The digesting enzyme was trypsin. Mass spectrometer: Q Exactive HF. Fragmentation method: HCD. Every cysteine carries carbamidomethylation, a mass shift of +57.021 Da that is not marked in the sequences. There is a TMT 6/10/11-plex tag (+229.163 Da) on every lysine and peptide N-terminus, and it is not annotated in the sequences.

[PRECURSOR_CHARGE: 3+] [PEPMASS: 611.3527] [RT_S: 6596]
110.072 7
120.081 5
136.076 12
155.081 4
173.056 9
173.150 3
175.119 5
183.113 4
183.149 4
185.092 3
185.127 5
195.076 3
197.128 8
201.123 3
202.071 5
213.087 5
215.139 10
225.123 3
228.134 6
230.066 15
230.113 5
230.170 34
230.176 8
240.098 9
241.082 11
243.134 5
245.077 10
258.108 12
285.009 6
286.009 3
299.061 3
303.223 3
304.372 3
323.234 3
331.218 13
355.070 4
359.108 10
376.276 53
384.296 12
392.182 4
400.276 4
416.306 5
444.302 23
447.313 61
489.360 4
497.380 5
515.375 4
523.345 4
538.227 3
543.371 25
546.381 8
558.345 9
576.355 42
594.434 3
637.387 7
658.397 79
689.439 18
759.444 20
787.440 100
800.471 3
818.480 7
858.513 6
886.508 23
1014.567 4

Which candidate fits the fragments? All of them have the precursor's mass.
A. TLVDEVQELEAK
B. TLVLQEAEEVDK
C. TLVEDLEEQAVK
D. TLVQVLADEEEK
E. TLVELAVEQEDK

Best fit: A
b and y ions that find a matching peak: 12 for A, 4 for B, 6 for C, 4 for D and 4 for E.

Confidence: 0.99
Explained peaks: 376.276 = y1 +K, 447.313 = y2 +A, 576.355 = y3 +E, 689.439 = y4 +L, 818.480 = y5 +E, 331.218 = b1 +T, 444.302 = b2 +L, 543.371 = b3 +V, 658.397 = b4 +D, 787.440 = b5 +E, 886.508 = b6 +V, 1014.567 = b7 +Q, 558.345 = y3-18, 800.471 = y5-18, 303.223 = a1, 416.306 = a2, 515.375 = a3, 759.444 = a5, 858.513 = a6, 215.139 = int(EL-28), 225.123 = int(EL-18), 228.134 = int(VQ), 230.113 = int(QE-28), 240.098 = int(QE-18), 243.134 = int(EL), 245.077 = int(DE), 258.108 = int(QE), 230.170 = tag ion